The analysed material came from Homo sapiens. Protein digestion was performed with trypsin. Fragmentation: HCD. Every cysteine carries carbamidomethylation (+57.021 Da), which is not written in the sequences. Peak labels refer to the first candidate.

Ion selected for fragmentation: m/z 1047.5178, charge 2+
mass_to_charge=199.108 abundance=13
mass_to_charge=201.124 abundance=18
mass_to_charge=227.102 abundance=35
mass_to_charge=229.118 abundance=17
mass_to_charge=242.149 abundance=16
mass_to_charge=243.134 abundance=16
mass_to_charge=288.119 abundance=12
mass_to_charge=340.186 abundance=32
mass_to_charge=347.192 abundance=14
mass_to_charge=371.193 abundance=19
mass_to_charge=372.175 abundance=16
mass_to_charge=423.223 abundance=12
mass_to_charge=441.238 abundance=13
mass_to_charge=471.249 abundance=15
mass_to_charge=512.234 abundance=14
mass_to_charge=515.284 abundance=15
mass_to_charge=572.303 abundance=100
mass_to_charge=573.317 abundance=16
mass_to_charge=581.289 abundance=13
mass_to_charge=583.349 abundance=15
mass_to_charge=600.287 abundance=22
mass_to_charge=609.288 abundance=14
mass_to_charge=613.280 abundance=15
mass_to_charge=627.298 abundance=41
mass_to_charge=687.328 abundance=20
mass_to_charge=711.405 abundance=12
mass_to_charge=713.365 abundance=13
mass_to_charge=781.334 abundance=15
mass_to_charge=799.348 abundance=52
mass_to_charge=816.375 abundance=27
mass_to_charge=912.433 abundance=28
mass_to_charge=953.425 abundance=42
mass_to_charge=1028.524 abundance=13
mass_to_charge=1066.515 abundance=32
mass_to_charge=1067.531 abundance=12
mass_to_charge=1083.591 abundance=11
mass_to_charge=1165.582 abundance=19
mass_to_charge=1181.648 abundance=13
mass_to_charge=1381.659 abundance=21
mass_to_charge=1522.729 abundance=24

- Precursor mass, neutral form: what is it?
  2093.021 Da, found by subtracting 1.00728 from the m/z and multiplying the difference by 2.

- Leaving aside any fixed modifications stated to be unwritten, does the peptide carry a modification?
  Yes; deamidation on Q8.

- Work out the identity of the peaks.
  347.192 is y(3) +AEK, 515.284 is y(5) +PA, 572.303 is y(6) +G, 687.328 is y(7) +D, 816.375 is y(8) +E, 953.425 is y(9) +H, 1066.515 is y(10) +L, 1165.582 is y(11) +V, 1381.659 is y(13) +SQ[+0.9840], 229.118 is b(2) +DL, 471.249 is b(4) +LE, 600.287 is b(5) +E, 713.365 is b(6) +L, 1028.524 is b(9) +SQ[+0.9840]V, 1522.729 is b(13), 799.348 is y(8)-NH3, 201.124 is a(2), 243.134 is int. LE, 372.175 is int. LEE

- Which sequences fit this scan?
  {"DLLEELSQ[+0.9840]VLHEDGPAAEK": 0.99}

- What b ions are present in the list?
  b2, b4, b5, b6, b9 and b13.